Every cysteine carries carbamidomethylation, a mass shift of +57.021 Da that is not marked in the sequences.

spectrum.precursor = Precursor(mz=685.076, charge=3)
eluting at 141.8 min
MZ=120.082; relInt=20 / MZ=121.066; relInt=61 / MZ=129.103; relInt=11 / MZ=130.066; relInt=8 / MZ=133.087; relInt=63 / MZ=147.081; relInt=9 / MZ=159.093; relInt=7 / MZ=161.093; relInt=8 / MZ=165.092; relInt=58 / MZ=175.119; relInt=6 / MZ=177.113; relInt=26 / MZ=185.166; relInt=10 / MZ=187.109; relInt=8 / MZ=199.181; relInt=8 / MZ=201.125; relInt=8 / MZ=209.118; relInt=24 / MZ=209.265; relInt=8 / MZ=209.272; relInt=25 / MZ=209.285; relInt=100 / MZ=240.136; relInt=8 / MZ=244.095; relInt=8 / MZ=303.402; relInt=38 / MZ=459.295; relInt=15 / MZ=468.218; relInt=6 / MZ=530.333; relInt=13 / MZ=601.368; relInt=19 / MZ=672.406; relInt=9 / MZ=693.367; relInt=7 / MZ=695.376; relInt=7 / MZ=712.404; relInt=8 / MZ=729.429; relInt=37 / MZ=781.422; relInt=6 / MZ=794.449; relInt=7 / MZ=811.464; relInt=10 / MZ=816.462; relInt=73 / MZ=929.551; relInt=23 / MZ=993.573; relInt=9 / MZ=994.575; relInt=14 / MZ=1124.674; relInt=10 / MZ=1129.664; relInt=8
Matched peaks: 459.30 = y5, 530.33 = y6 +A, 601.37 = y7 +A, 672.41 = y8 +A, 729.43 = y9 +G, 816.46 = y10 +S, 929.55 = y11 +I, 1129.66 = y13 +SL, 712.40 = b6, 811.46 = b7 +V, 1124.67 = b10 +ISL, 129.10 = y1-H2O, 201.13 = y2-NH3, 240.14 = b2-NH3, 120.08 = b2-H2O^2, 177.11 = b3-NH3^2, 695.38 = b6-NH3, 794.45 = b7-NH3, 993.57 = b9-H2O
First choice: QKIDQVVISLISGAAAGALAK
Confidence: near certain
Elemental formula: C91H161N25O28; Matched intensity: 40%; Protein match: Mitochondrial coenzyme A transporter SLC25A42 (DPCoAC, Q9VDL7); Position in protein: 67-87

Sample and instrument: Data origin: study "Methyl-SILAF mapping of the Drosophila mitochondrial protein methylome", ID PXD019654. Sample organism: Drosophila melanogaster. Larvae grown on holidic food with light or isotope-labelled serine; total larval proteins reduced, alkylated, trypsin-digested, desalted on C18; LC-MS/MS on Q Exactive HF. The digestion used trypsin. Frag. method: HCD.